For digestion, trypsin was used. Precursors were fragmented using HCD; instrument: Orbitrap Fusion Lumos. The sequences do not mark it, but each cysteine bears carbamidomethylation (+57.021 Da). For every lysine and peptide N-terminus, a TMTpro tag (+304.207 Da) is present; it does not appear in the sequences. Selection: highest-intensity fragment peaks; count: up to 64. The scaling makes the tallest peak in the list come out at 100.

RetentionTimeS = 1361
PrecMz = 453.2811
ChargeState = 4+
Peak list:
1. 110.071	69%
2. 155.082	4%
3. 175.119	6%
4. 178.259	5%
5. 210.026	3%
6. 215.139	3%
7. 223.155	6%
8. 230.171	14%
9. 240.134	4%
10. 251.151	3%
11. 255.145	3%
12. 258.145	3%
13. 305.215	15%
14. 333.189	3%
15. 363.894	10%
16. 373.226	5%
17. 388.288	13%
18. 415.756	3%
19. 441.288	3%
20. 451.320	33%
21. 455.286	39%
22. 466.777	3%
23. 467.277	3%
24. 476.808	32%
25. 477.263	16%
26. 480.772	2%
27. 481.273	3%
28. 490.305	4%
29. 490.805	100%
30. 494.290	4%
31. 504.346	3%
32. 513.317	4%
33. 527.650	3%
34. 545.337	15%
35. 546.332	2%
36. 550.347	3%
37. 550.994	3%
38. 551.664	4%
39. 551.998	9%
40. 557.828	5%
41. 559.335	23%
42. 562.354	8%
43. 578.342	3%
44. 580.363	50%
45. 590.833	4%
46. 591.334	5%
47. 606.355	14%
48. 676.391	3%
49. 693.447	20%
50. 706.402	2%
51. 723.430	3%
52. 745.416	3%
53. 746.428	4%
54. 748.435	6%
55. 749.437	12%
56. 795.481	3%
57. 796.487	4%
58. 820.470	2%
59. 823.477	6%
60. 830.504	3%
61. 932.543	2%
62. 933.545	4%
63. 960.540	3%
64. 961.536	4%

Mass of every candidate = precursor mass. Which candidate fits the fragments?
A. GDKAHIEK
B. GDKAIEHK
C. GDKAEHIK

Option A. Number of matched b and y ions: 10 for A, 6 for B and 6 for C.

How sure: very strong, 99%
Matched peaks:
- 110.071: H immonium
- 223.155: HI-CO internal
- 251.151: HI internal
- 305.215: cleaved tag
- 373.226: b5^3
- 415.756: y4^2
- 451.320: y1
- 455.286: b3^2
- 477.263: b2
- 490.805: b4^2
- 504.346: KA internal
- 559.335: b5^2
- 562.354: y2-H2O
- 580.363: y2
- 693.447: y3
- 830.504: y4